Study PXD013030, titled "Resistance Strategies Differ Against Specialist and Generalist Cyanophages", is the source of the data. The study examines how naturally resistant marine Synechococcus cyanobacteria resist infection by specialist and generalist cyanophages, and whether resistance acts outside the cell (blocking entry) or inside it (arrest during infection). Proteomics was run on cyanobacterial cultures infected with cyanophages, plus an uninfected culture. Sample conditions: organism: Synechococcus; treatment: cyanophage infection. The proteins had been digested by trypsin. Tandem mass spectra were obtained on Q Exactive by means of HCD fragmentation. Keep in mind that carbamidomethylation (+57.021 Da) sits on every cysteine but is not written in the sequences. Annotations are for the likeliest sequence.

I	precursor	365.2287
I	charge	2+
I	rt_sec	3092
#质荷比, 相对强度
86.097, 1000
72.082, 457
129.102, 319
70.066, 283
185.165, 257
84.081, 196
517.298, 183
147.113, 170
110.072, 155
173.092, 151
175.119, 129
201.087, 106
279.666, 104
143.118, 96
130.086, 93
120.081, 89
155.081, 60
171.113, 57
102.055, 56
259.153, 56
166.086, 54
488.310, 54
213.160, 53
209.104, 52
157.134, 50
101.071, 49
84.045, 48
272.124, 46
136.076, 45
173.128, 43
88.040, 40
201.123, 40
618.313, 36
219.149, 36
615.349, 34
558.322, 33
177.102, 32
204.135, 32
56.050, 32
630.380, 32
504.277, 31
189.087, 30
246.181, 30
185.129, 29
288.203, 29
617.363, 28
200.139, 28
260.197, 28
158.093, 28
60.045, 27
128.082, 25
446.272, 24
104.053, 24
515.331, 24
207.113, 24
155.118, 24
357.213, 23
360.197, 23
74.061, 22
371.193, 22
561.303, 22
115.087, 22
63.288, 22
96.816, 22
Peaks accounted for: 147.11 = y1; 246.18 = y2; 517.30 = y5; 259.15 = y5^2+; 630.38 = y6; 213.16 = b2; 129.10 = y1-18; 130.09 = y1-17; 185.17 = a2; 272.12 = internal PSS; 371.19 = internal PSSV; 60.05 = imm. S; 70.07 = imm. P; 72.08 = imm. V; 84.08 = imm. K-17; 86.10 = imm. L/I
Potential peptides:
1. VLPSSVK	fair, 75%
Observed mass: 728.443 Da